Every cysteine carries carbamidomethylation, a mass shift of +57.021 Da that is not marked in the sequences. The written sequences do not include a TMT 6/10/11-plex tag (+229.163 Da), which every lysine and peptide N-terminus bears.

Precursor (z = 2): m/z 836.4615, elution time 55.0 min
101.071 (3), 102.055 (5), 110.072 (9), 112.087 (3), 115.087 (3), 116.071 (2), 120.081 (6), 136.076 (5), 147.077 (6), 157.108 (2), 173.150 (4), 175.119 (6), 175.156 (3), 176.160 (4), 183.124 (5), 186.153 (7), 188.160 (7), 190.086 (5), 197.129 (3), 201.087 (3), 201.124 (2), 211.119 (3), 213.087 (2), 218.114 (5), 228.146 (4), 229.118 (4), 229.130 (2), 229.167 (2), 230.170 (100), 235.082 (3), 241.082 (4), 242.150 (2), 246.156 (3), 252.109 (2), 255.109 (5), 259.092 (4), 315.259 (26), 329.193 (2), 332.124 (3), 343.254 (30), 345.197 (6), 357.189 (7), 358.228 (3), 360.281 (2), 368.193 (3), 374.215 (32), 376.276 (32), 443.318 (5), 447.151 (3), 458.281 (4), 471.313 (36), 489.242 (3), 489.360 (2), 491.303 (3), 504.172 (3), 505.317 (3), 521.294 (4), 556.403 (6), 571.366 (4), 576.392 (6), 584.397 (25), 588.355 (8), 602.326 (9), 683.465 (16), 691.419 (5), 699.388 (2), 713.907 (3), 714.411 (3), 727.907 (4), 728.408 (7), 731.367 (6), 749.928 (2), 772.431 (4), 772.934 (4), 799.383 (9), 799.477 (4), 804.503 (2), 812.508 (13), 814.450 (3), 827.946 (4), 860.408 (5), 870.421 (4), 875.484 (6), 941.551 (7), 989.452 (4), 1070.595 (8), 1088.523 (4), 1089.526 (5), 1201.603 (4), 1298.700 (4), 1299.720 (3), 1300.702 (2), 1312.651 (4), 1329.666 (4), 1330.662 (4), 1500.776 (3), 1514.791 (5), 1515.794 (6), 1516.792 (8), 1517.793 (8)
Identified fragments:
- 147.077: y1
- 218.114: y2
- 374.215: y3
- 489.242: y4
- 602.326: y5
- 731.367: y6
- 860.408: y7
- 989.452: y8
- 1088.523: y9
- 1201.603: y10
- 1329.666: y11
- 343.254: b1
- 471.313: b2
- 584.397: b3
- 683.465: b4
- 812.508: b5
- 941.551: b6
- 1070.595: b7
- 1298.700: b9
- 727.907: b10(2+)
- 201.087: y2-NH3
- 357.189: y3-NH3
- 315.259: a1
- 443.318: a2
- 556.403: a3
- 827.946: precursor-NH3(2+)
- 201.124: internal-VE-CO
- 228.146: internal-RA
- 229.118: internal-VE
- 241.082: internal-EE-H2O
- 242.150: internal-QL
- 259.092: internal-EE
- 101.071: immonium Q
- 102.055: immonium E
- 112.087: immonium R-NH3
- 230.170: intact tag
- 728.408: b10(2+)+i
- 1089.526: y9+i
- 1330.662: y11+i
Top hit: IQLVEEELDRAQ
Reliability: 99%
Lower-ranked matches: none
Modified residues: only the fixed ones; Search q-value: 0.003; Observed mass: 1670.908 Da; Stretches of unproven order: none

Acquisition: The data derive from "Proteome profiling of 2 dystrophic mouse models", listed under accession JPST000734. The biological material was derived from Mus musculus. Sample conditions: strain: C57BL/6 background; material: tibialis anterior muscle; health: mixed: healthy and Duchenne muscular dystrophy models; time: 16 weeks of age; multiplexed genotypes: wild type, mdx, mdx52 (3 mice each); fraction: IEF fraction 19. Digestion protease: trypsin. The instrument in this experiment was Q Exactive; ions were fragmented by HCD.